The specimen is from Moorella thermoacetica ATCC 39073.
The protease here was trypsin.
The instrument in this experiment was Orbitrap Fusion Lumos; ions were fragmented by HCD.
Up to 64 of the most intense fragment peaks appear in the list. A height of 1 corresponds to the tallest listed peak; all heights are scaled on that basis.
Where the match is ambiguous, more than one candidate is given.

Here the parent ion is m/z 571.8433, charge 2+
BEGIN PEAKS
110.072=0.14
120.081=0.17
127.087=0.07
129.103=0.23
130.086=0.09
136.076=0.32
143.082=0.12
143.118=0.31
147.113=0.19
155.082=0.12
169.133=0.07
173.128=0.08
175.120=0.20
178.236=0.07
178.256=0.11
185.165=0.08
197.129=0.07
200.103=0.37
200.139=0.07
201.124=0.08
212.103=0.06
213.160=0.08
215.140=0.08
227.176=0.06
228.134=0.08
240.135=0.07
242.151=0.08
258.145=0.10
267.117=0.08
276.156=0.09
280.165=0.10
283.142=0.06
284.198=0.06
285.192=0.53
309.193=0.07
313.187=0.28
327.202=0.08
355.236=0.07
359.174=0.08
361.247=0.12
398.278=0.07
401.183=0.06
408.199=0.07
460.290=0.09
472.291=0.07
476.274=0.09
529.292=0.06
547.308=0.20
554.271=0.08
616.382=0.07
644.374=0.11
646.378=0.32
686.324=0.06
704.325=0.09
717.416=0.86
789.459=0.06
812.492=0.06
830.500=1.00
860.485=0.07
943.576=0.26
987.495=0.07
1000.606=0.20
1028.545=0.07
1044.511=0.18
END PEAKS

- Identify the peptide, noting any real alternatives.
  AAGIIAVADTLK (high, 99%)

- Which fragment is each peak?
  129.103 -> y1-H2O+, 130.086 -> y1-NH3+, 143.082 -> b2+, 147.113 -> y1+, 197.129 -> internal TL-H2O, 200.103 -> b3+, 215.140 -> internal TL, 227.176 -> internal II, 242.151 -> internal AGI, 284.198 -> internal GII, 285.192 -> a4+, 313.187 -> b4+, 355.236 -> internal AGII, 361.247 -> y3+, 476.274 -> y4+, 547.308 -> y5+, 646.378 -> y6+, 717.416 -> y7+, 812.492 -> y8-H2O+, 830.500 -> y8+, 943.576 -> y9+, 1000.606 -> y10+

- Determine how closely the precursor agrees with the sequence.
  The mass error is +1.2 ppm, as the calculated m/z is 571.8426.